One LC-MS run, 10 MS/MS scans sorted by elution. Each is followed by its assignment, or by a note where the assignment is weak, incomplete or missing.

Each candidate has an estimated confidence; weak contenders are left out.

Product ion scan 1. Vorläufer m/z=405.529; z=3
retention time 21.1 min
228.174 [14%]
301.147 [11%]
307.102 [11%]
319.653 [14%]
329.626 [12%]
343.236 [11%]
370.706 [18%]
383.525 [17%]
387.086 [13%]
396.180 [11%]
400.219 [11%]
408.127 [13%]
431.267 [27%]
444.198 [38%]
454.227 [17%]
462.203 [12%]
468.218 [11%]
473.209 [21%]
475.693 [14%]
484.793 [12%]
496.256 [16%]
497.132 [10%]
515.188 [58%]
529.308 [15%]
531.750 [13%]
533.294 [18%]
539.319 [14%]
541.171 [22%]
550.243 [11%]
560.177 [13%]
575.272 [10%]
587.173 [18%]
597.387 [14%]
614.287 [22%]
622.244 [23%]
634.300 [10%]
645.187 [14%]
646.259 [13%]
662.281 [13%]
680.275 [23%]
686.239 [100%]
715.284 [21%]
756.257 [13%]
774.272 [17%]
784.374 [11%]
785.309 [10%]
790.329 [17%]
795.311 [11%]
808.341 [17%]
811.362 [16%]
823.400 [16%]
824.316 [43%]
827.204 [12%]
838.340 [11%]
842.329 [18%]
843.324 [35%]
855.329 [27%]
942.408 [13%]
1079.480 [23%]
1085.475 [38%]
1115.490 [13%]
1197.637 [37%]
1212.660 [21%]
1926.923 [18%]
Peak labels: 343.236 is y3, 1115.490 is y10, 228.174 is b2, 400.219 is b4, 686.239 is b6, 785.309 is b7, 622.244 is b6-CH4SO, 808.341 is b8-CH4SO, 855.329 is b8-NH3
Peptide: VKGDM[Oxidation]DVSVPK plus an aluminium ion in place of three protons (+23.958 Da), site not determined (prob. 0.90)
From protein: Neuroblast differentiation-associated protein AHNAK (AHNAK, Q09666)

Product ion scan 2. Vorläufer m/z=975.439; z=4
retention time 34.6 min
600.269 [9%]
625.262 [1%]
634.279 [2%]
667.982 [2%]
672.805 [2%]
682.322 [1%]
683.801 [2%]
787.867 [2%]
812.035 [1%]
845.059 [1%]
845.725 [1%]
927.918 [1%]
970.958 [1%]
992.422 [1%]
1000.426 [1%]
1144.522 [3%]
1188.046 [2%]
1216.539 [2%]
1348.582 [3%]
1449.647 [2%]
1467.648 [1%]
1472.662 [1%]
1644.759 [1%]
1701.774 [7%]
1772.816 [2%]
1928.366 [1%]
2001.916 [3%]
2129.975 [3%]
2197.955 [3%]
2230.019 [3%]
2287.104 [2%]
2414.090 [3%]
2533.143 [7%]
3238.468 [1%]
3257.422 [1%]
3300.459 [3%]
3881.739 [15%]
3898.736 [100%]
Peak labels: 672.805 is y12++, 1472.662 is y13, 1644.759 is y15, 1701.774 is y16, 1772.816 is y17, 2001.916 is y19, 667.982 is y19+++, 2129.975 is y20, 1144.522 is y22++, 1188.046 is y23++, 1216.539 is y24++, 2533.143 is y25, 845.059 is y25+++, 600.269 is b5, 634.279 is b11++, 2414.090 is y24-H2O, 1449.647 is b13-H2O, 970.958 is precursor-H2O++++
Peptide: EQDRAHQTGE[Methyl]TVTGSGTQTQAGATQTVEQDSSHQTGR (prob. 0.25)

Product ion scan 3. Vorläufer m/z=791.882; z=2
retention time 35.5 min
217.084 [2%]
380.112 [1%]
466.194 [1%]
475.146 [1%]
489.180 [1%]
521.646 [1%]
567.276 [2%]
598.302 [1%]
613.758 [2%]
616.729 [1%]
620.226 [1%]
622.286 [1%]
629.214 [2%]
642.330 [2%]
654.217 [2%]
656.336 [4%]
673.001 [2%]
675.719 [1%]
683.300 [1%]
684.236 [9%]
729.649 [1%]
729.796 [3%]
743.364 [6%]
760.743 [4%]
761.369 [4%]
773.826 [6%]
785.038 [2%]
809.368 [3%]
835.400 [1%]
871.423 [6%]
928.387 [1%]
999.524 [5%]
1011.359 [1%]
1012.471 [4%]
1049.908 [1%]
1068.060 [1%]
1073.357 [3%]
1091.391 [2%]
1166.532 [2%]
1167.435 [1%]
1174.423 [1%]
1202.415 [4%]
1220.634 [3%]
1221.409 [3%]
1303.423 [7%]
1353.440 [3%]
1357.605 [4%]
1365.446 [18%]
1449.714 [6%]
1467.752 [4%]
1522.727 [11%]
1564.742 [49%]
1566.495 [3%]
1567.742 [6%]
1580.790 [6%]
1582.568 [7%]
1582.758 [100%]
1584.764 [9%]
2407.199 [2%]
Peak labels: 656.336 is y6, 743.364 is y7, 871.423 is y8, 999.524 is y9, 1467.752 is y12, 1449.714 is y12-H2O, 1582.758 is precursor
Peptide: DW[Dioxidation]HLKQSPASPER (prob. 0.40)

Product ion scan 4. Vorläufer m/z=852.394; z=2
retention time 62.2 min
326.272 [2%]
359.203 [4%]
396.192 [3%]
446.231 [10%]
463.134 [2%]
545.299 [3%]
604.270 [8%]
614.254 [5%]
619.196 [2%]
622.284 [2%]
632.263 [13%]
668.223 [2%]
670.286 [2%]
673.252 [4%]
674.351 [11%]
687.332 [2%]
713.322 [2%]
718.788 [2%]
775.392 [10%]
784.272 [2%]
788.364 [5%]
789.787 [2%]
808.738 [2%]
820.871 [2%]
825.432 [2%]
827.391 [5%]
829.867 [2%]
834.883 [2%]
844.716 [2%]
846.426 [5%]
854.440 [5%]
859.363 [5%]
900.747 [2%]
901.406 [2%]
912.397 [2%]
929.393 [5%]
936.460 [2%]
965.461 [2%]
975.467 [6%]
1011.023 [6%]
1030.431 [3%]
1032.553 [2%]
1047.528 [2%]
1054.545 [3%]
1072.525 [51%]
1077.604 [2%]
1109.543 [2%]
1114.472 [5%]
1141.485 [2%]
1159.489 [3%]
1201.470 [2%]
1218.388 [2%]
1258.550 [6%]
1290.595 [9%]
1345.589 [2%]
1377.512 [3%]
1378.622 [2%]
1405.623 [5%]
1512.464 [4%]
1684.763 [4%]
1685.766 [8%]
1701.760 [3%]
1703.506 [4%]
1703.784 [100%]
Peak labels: 359.203 is y3, 446.231 is y4, 545.299 is y5, 674.351 is y6, 775.392 is y7, 846.426 is y8, 975.467 is y9, 1072.525 is y10, 1290.595 is y11, 1405.623 is y12, 788.364 is y14++, 632.263 is b6, 929.393 is b9, 1030.431 is b10, 1159.489 is b11, 1258.550 is b12, 1345.589 is b13, 396.192 is b5-H2O, 614.254 is b6-H2O, 1141.485 is b11-H2O, 604.270 is a6, 901.406 is a9, 1703.784 is precursor
Peptide: AGGLDW[Dioxidation]PEATEVSPSR (prob. 0.90)
PTMs: dioxidation on W6; Intensity explained: 71%; From protein: Plakophilin-3 (PKP3, Q9Y446); Protein positions: 226-241; Order taken from the database: A1-G2, G3-L4, P14-R16

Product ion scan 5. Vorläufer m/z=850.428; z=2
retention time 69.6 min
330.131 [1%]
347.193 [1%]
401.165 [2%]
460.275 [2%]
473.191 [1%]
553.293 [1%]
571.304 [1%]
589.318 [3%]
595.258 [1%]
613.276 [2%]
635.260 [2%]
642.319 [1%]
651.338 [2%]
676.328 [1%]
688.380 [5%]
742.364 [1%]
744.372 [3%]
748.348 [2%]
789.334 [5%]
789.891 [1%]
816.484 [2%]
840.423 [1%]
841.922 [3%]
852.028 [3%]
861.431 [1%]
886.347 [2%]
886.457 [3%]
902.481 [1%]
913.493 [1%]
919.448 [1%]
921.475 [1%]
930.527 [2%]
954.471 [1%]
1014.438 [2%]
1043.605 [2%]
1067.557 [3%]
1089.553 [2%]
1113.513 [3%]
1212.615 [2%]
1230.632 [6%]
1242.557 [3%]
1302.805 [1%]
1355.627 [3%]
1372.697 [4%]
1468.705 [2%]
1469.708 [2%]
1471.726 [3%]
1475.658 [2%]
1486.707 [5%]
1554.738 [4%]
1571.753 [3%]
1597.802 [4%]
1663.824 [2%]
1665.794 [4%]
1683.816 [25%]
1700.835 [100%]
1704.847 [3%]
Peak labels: -
Peptide: unidentified

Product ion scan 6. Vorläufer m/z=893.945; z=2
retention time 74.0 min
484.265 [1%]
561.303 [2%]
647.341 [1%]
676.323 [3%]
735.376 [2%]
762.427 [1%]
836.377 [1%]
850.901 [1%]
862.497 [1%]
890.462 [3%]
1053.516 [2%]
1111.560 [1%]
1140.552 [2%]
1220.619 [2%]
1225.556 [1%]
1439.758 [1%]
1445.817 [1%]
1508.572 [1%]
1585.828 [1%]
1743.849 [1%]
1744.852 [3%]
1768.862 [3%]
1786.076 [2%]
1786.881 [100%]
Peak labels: 561.303 is y5, 676.323 is y6, 890.462 is y8, 1053.516 is y9, 1140.552 is y10, 647.341 is b5, 1111.560 is b9, 1786.881 is precursor
Peptide: FKLEESYTLN[Deamidated]SDLAR (prob. 0.90)
PTMs: deamidation on N10; Intensity explained: 81%; From protein: Leukocyte elastase inhibitor (SERPINB1, P30740); Protein positions: 276-290; Order taken from the database: F1-E5, T8-L9, S11-R15

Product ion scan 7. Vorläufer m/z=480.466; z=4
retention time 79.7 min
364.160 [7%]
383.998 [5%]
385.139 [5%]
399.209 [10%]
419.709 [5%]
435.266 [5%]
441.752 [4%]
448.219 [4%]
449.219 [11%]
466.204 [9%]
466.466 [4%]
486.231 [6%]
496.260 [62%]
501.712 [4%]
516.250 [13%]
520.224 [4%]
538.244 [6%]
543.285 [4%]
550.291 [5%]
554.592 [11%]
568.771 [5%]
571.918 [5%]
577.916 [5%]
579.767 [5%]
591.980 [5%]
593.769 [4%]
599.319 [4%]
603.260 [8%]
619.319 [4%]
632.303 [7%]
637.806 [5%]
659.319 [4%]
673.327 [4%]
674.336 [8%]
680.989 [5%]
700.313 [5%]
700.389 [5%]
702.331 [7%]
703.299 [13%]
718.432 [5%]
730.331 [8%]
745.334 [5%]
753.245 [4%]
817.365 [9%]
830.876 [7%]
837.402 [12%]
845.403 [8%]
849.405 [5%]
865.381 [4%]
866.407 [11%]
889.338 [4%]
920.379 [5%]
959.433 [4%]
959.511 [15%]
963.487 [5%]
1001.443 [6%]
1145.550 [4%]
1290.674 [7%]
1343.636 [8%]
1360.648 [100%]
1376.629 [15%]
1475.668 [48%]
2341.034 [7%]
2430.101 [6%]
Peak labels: 399.209 is y3, 496.260 is y4, 659.319 is y5, 845.403 is y6, 632.303 is y9++, 1360.648 is y10, 1475.668 is y11, 959.433 is b8, 1343.636 is y10-NH3, 703.299 is b11-H2O++, 702.331 is internal PFRDW
Peptide: GPSW[Oxidation]DPFRDWYPHSR (prob. 0.65); or GP[Oxidation]SWDPFRDWYPHSR (prob. 0.05)
The fragments leave the site open.

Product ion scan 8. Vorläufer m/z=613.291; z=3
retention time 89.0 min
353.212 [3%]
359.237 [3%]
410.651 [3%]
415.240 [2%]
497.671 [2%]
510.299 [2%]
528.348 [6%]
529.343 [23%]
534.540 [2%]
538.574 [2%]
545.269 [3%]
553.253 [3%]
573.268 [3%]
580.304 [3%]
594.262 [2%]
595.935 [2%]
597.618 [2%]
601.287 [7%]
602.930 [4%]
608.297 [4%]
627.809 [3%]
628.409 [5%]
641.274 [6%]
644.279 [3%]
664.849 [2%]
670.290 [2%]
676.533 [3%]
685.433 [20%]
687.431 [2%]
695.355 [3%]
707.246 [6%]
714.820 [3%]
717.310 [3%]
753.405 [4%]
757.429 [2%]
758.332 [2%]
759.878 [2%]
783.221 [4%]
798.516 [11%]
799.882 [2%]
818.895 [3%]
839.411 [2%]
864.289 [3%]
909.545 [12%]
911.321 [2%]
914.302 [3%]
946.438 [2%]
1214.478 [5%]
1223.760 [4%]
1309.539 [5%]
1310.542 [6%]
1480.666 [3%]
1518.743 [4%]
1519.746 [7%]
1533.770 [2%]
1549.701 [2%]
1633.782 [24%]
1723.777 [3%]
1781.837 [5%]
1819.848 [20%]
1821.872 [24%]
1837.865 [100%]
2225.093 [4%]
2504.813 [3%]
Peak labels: 359.237 is y3, 529.343 is y5, 628.409 is y6, 685.433 is y7, 798.516 is y8, 1518.743 is y13, 759.878 is y13++, 1633.782 is y14, 783.221 is b6, 911.321 is b7, 1309.539 is b11, 909.545 is y9-H2O, 1837.865 is precursor, 1310.542 is b11 isotope, 1519.746 is y13 isotope
Peptide: GFDEYM[Oxidation]KELGVGIALR, carrying an aluminium ion in place of three protons (+23.958 Da) at an undetermined site (prob. 0.90)
From protein: Fatty acid-binding protein 5 (FABP5, Q01469); Protein positions: 18-33

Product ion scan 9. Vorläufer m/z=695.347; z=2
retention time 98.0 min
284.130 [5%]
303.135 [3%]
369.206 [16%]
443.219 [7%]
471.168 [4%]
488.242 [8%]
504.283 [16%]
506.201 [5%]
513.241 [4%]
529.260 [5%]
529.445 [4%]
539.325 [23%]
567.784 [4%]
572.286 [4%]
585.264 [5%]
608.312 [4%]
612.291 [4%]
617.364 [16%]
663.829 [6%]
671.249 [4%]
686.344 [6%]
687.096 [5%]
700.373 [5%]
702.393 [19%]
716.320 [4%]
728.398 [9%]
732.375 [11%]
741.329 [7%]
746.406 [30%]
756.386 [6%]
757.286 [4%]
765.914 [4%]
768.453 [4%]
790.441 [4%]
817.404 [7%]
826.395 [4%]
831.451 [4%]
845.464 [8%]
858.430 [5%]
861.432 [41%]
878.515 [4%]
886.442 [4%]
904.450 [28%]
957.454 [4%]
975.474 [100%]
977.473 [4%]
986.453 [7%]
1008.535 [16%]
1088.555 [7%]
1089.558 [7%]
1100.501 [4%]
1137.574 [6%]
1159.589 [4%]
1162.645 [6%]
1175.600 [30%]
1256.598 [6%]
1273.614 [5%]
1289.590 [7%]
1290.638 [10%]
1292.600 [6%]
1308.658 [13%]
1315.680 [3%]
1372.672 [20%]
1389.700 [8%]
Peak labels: 504.283 is y4, 617.364 is y5, 746.406 is y6, 861.432 is y7, 975.474 is y8, 488.242 is y8++, 1088.555 is y9, 1175.600 is y10, 529.260 is b5, 728.398 is y6-H2O, 686.344 is precursor-H2O++, 1089.558 is y9 isotope
Peptide: VDSLNDEIN[Ammonia-loss]FLK (prob. 0.70)

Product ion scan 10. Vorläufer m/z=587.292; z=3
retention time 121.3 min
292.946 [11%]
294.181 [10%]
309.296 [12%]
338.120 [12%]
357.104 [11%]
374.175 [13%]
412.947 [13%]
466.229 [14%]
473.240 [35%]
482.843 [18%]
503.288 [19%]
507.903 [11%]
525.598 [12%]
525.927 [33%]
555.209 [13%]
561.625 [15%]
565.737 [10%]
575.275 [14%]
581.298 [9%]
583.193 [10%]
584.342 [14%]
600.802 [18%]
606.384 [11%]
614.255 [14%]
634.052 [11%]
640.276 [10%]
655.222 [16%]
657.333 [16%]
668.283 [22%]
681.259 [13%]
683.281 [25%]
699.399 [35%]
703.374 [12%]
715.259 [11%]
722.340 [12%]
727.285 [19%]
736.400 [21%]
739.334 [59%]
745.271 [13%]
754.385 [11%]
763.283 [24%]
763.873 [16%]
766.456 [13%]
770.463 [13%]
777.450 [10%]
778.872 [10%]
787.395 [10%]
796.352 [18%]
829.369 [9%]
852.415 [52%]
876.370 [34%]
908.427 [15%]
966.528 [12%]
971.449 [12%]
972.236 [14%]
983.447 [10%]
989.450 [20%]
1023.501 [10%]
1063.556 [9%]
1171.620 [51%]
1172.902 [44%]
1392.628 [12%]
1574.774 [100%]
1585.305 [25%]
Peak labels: 294.181 is y2, 466.229 is y4, 763.283 is y7, 876.370 is y8, 989.450 is y9, 1574.774 is y14, 745.271 is y7-H2O, 971.449 is y9-H2O, 1392.628 is b13-NH3, 473.240 is internal PFEV
Peptide: GQPFEVLIIASDDGFK plus an aluminium ion in place of three protons (+23.958 Da), site not determined (prob. 0.40)

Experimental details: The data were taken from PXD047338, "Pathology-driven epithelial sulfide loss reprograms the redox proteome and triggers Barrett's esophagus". Organism: Homo sapiens. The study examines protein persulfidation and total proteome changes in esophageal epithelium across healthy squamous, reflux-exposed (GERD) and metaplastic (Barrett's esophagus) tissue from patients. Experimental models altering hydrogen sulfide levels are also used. The sample: material: esophageal biopsy. The sample was digested using trypsin. Analysis was carried out on timsTOF Pro 2.